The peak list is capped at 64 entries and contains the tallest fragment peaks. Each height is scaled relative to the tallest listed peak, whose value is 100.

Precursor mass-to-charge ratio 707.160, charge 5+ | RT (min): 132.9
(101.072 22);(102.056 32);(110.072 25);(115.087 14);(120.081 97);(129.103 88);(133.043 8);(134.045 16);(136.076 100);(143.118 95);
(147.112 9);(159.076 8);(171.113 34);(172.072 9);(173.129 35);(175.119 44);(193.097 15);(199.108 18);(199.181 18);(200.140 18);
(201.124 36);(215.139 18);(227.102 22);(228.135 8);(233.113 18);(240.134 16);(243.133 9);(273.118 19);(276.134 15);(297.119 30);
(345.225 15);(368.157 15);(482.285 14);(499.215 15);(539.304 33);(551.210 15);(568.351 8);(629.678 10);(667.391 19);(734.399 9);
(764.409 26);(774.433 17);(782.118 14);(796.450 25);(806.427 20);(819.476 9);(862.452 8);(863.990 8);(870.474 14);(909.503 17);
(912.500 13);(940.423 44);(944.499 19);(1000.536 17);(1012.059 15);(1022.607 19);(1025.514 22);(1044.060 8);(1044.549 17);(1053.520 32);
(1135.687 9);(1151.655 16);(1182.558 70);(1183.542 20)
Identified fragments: 175.12 y1 +R, 345.23 y3 +GI, 482.29 y4 +H, 539.30 y5 +G, 667.39 y6 +K, 796.45 y7 +E, 1022.61 y9 +LI, 1151.66 y10 +E, 806.43 y14^2, 870.47 y15^2 +Q, 629.68 y16^3 +F, 1000.54 y17^2 +L, 1044.06 y18^2 +S, 862.45 y23^3, 171.11 b2 +AV, 774.43 y14-CH4SO^2, 1012.06 y18-CH4SO^2, 1182.56 b22-NH3^2, 143.12 a2, 159.08 internal TG, 172.07 internal GN, 173.13 internal VT-CO, 199.11 internal PE-CO, 200.14 internal NI-CO, 201.12 internal VT, 215.14 internal EL-CO, 227.10 internal PE, 228.14 internal NI, 243.13 internal EL, 273.12 internal TGN, 276.13 internal FQ, 499.22 internal PETGN, 101.07 imm(Q), 102.06 imm(E), 110.07 imm(H), 120.08 imm(F), 136.08 imm(Y)
Top candidate: AVTGYNDPETGNIISLFQAM[+15.9949]NKELIEKGHGIR - 90%
Intensity explained: 65%
Bond coverage: 15 of 31
Source protein: Desmoplakin (DSP, P15924)
Protein positions: 2335-2366
Protein's organism: Homo sapiens
Neutral mass: 3530.764 Da
Residues the ladder does not order: A1-V2, T3-E9, T10-I14, A19-K22, G30-I31

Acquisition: The analysed material came from Homo sapiens. Sample conditions: material: peripheral blood mononuclear cells; treatment: inflammatory stimulation; extract: nuclear proteins; method: Q Exactive LC-MS/MS. The digesting enzyme was trypsin. The fragmentation method was HCD.